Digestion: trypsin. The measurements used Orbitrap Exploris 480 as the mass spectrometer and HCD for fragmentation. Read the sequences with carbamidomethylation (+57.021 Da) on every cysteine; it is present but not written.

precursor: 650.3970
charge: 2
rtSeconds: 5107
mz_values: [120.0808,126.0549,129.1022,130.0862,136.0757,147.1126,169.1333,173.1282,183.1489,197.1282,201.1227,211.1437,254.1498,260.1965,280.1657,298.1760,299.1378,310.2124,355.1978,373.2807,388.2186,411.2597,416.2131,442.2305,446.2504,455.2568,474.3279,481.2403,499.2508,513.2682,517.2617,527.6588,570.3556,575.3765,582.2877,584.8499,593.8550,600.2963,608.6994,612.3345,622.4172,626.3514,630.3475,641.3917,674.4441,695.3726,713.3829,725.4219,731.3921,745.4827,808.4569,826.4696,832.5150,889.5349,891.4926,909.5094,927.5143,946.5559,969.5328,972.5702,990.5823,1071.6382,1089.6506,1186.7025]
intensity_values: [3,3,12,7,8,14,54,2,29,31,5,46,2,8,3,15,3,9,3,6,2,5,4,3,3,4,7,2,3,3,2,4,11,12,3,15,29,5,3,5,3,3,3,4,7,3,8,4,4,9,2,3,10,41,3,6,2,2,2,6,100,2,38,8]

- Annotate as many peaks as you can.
  y1 +K (147.1126), y2 +L (260.1965), y3 +L (373.2807), y4 +T (474.3279), y5 +T (575.3765), y6 +V (674.4441), y7 +A (745.4827), y8 +S (832.5150), y9 +G (889.5349), y10 +T (990.5823), y11 +V (1089.6506), y12 +P (1186.7025), y12++ (593.8550), b2 +LP (211.1437), b3 +V (310.2124), b4 +T (411.2597), b7 +GSA (626.3514), b8 +V (725.4219), b9 +T (826.4696), b10 +T (927.5143), y1-H2O (129.1022), y1-NH3 (130.0862), y10-H2O (972.5702), y11-H2O (1071.6382), y12-H2O++ (584.8499), b9-H2O (808.4569), b10-H2O (909.5094), a2 (183.1489), prec-H2O++ (641.3917), internal-PV-CO (169.1333), internal-VT-CO (173.1282), internal-PV (197.1282), internal-VT (201.1227), internal-PVT-H2O (280.1657), internal-PVT (298.1760), internal-PVTG (355.1978), internal-PVTGS (442.2305), internal-PVTGSA (513.2682)

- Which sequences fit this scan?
  LPVTGSAVTTLLK 99%